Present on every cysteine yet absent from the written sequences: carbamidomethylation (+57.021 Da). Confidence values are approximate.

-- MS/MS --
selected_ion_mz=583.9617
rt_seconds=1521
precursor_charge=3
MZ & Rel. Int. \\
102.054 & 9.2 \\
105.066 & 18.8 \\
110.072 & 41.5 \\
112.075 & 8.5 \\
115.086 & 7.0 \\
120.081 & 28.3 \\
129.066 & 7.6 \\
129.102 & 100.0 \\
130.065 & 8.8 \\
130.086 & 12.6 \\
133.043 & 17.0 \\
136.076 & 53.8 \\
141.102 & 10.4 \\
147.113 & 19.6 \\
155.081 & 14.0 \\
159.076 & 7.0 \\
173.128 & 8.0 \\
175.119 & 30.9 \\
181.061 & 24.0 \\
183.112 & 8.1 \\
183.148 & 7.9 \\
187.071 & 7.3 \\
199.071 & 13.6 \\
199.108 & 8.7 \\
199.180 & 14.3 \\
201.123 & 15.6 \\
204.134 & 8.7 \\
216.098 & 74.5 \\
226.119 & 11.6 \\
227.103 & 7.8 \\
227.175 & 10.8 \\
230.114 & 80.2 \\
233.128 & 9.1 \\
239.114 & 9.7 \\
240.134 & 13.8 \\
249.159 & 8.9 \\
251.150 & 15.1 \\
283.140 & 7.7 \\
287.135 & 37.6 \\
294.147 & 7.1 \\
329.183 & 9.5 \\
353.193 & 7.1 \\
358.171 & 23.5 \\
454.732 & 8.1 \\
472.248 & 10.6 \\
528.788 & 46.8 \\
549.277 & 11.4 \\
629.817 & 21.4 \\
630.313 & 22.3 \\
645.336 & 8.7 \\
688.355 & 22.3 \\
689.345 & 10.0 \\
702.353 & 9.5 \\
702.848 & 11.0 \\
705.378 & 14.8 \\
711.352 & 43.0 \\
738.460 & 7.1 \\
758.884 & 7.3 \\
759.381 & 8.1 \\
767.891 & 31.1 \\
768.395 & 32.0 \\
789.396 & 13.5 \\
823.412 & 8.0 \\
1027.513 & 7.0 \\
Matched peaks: 175.119: y1 +R | 705.378: y6 | 353.193: y6 2+ | 472.248: y8 2+ +HT | 528.788: y9 2+ +L | 629.817: y11 2+ +SD | 711.352: y12 2+ +Y | 767.891: y13 2+ +L | 216.098: b2 +SQ | 329.183: b3 +L | 688.355: y6-NH3 | 789.396: y7-NH3 | 702.353: y12-H2O 2+ | 758.884: y13-H2O 2+ | 759.381: y13-NH3 2+ | 823.412: y14-NH3 2+ | 199.071: b2-NH3 | 110.072: immonium H | 136.076: immonium Y | 630.313: y11 2+ isotope | 768.395: y13 2+ isotope
Top candidate: SQLYSDLHTPGRYGR
Assignment confidence: 99%
Modifications: none
Elemental formula: C76H116N24O24
Theoretical neutral mass: 1748.8594 Da
Mass error: +2.2 ppm
Matched intensity: 43%
Backbone bonds with an ion: 7 of 14
Neutral mass: 1748.863 Da
Stretches of unproven order: S1-Q2, S5-D6, H8-T9, P10-G14

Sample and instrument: Conditions of this sample: run type: standard. Acquired with HCD fragmentation. Source: synthetic peptides.